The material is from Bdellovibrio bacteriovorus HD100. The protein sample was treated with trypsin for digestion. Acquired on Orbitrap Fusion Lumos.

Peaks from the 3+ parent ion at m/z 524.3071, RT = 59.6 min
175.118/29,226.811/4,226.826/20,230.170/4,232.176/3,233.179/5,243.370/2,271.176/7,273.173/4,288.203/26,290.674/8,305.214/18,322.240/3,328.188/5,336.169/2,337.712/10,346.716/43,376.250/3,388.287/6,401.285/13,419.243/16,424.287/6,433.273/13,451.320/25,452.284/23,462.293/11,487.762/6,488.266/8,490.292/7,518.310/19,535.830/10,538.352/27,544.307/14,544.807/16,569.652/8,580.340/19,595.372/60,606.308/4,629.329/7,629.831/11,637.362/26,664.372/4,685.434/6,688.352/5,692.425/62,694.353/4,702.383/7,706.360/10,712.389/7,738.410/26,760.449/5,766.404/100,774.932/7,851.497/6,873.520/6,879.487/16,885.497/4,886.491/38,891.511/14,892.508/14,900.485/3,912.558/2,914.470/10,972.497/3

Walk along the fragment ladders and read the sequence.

For precursor m/z 524.3071 and charge 3+: neutral mass 1569.899 Da.

From the C-terminus, the y series, with water plus one proton (19.018) as its origin:
y1 451.320: +432.302 = K(+304.21)
y2 538.352: +87.032 = S
y3 595.372: +57.020 = G
y4 692.425: +97.053 = P
Subtracting the last y ion from MH+: 878.48 = a gap that this step does not resolve

Beginning at a proton (1.007), read the b ions from the N-terminus:
b1 452.284: +451.277 = F with the terminal +304.21
b2 580.340: +128.056 = Q
b3 637.362: +57.022 = G
b4 766.404: +129.042 = E
b5 879.487: +113.083 = L/I

matched_peptide = (tmtpro)-FQGEIPGSK(tmtpro); calculated_mass = 1569.901 Da. Caveat: nothing in these steps tells L from I.

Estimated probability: 99%
Fragment ions:
y1	451.320
y2	538.352
y3	595.372
y4	692.425
y4^2	346.716
b1	452.284
b2	580.340
b3	637.362
b4	766.404
b5	879.487
y4-18^2	337.712
a1	424.287
a4	738.410
a5	851.497
whole tag	305.214